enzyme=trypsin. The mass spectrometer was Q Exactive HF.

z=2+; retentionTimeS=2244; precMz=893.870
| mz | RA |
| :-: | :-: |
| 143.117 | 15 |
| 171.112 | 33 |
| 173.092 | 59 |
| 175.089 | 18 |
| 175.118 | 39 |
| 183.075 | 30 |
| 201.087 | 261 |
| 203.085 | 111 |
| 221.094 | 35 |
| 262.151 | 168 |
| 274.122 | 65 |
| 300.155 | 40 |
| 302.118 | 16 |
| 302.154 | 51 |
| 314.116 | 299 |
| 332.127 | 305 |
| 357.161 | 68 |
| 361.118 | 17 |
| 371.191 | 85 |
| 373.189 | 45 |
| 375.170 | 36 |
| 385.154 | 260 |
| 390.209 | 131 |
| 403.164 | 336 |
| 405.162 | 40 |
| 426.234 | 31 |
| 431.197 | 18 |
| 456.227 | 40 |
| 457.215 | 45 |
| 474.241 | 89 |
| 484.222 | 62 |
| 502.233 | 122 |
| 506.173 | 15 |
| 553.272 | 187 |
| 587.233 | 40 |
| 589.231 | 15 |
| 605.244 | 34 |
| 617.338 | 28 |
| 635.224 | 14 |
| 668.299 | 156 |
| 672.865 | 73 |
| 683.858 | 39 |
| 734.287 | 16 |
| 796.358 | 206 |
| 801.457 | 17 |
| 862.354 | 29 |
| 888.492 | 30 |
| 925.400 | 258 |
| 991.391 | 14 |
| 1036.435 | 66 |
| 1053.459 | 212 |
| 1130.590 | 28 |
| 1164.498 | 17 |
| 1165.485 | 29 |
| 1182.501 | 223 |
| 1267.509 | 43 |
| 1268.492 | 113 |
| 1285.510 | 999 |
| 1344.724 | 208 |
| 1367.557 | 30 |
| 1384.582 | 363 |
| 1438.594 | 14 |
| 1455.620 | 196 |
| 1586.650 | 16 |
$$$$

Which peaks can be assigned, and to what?
mz,ion
175.12,y1
262.15,y2
390.21,y3
553.27,y4
668.30,y5
796.36,y6
925.40,y7
1053.46,y8
1182.50,y9
1285.51,y10
1384.58,y11
1455.62,y12
1586.65,y13
201.09,b2
332.13,b3
403.16,b4
502.23,b5
605.24,b6
734.29,b7
991.39,b9
1036.44,y8-NH3
1164.50,y9-H2O
1165.49,y9-NH3
1267.51,y10-H2O
1268.49,y10-NH3
1367.56,y11-NH3
1438.59,y12-NH3
183.08,b2-H2O
314.12,b3-H2O
385.15,b4-H2O
484.22,b5-H2O
587.23,b6-H2O
173.09,a2
375.17,a4
474.24,a5
143.12,int(AV-CO)
171.11,int(AV)
175.09,int(AM-CO)
203.09,int(AM)
274.12,int(AMA)
302.15,int(MAV)
361.12,int(CEQ)
373.19,int(AMAV)
405.16,int(MAVC)

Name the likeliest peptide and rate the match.
EAMAVCEQEQDYQSR
Match confidence: confident

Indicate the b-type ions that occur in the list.
b2, b3, b4, b5, b6, b7 and b9.

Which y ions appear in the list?
y1, y2, y3, y4, y5, y6, y7, y8, y9, y10, y11, y12 and y13.

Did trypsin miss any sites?
Missed cleavages: none.

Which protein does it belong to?
Bacterial ferritin (bfrA, P24602), residues 103 to 117.